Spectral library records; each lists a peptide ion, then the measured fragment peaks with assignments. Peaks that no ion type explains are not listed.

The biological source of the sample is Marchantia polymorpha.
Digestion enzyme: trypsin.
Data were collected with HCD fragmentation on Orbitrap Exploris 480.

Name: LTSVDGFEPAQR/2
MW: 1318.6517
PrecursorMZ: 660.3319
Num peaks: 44
120.081 6 F immonium
141.102 5 internal-PA-CO
159.113 28 internal-SV-CO
161.092 3 internal-TS-CO
169.097 2 internal-PA
171.076 4 internal-TS-H2O
175.119 13 y1
187.107 9 internal-SV
187.144 30 a2
189.087 6 internal-TS
197.128 21 b2-H2O
205.097 1 internal-GF
215.102 2 internal-VD
215.139 22 b2
227.102 1 internal-EP
272.124 1 internal-VDG
284.124 2 internal-SVD-H2O
284.160 35 b3-H2O
286.151 3 y2-NH3
297.156 3 internal-PAQ
302.134 6 internal-SVD
302.169 4 b3
303.177 3 y2
320.123 3 internal-DGF
383.230 3 b4-H2O
403.181 3 internal-TSVD
449.166 2 internal-DGFE
454.240 12 y4-NH3
471.266 69 y4
498.255 1 b5-H2O
582.300 3 y5-H2O
583.288 1 y5-NH3
600.308 22 y5
747.377 16 y6
786.389 1 y7-H2O
804.398 83 y7
901.414 4 y8-H2O
902.406 4 y8-NH3
919.425 100 y8
1018.494 21 y9
1087.512 4 y10-H2O
1105.525 51 y10
1188.557 2 y11-H2O
1206.571 11 y11
Match probability: 99%

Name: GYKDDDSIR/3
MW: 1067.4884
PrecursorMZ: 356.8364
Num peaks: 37
136.075 100 Y immonium
157.108 1 y1-H2O
158.092 7 y1-NH3
173.128 15 internal-SI-CO
175.071 1 internal-DS-CO
175.119 52 y1
185.055 2 internal-DS-H2O
188.121 4 y3 2+
193.097 62 a2
201.123 5 internal-SI
203.066 2 internal-DS
221.091 3 b2
231.061 2 internal-DD
244.129 3 internal-KD
271.176 4 y2-NH3
288.203 33 y2
292.165 2 internal-YK
359.155 7 internal-KDD
375.234 47 y3
407.191 6 internal-YKD
415.703 7 y7-H2O 2+
416.196 10 y7-NH3 2+
424.708 12 y7 2+
446.203 1 b4-H2O
464.213 6 b4
472.251 4 y4-H2O
474.183 9 internal-KDDD
490.262 14 y4
522.218 2 internal-YKDD
561.225 2 b5-H2O
579.238 6 b5
587.278 3 y5-H2O
605.288 13 y5
694.264 3 b6
702.304 16 y6-H2O
720.315 37 y6
848.411 1 y7
Match probability: 99%